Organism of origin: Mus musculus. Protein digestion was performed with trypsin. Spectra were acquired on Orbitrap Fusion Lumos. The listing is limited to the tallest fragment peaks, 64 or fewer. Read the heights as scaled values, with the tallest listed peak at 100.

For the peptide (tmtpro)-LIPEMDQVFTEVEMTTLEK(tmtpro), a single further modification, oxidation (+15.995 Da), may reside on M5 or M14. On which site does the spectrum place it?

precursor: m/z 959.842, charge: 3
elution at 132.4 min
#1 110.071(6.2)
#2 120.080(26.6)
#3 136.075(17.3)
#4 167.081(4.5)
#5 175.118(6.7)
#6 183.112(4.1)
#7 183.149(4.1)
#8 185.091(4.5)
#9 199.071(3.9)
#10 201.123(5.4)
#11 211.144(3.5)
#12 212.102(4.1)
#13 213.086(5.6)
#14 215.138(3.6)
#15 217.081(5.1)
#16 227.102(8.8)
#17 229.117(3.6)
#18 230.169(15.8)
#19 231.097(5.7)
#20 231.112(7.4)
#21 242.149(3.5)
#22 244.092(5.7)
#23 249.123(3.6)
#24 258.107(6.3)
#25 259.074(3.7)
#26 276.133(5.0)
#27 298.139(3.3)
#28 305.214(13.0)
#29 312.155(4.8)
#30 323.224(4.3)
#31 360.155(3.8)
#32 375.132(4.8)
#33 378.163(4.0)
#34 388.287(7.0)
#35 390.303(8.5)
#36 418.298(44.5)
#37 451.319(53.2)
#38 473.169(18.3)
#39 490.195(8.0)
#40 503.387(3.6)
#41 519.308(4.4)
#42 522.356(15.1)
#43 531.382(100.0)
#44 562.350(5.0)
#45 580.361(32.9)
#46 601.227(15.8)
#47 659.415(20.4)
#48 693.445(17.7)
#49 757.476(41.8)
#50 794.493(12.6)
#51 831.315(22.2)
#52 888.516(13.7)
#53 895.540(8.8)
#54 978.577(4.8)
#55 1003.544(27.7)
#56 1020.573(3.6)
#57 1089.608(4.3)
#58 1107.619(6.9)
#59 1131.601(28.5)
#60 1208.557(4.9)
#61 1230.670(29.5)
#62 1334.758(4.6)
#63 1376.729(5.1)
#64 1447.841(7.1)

The modified residue is M14: (tmtpro)-LIPEMDQVFTEVEM(ox)TTLEK(tmtpro). For b_6 at 1003.544, b_7 at 1131.601 and b_8 at 1230.670, M14 gives a match and placement on M5 gives none.

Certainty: confident
Ion assignments: y_1 +K(tmtpro) (451.319) | y_2 +E (580.361) | y_3 +L (693.445) | y_4 +T (794.493) | y_5 +T (895.540) | b_1 +(tmtpro)-L (418.298) | b_2 +I (531.382) | b_4 +PE (757.476) | b_5 +M (888.516) | b_6 +D (1003.544) | b_7 +Q (1131.601) | b_8 +V (1230.670) | y_2-H2O (562.350) | y_6-CH4SO (978.577) | y_7-CH4SO (1107.619) | a_1 (390.303) | a_2 (503.387) | internal IP-CO (183.149) | internal EV-CO (201.123) | internal IP (211.144) | internal TE-H2O (213.086) | internal TL (215.138) | internal PE (227.102) | internal EV (229.117) | internal TE (231.097) | internal FT-H2O (231.112) | internal DQ (244.092) | internal FT (249.123) | internal FTE-H2O (360.155) | internal MDQ (375.132) | internal FTE (378.163) | internal PEMD (473.169) | internal PEMDQ (601.227) | immonium F (120.080) | cleaved tag (305.214)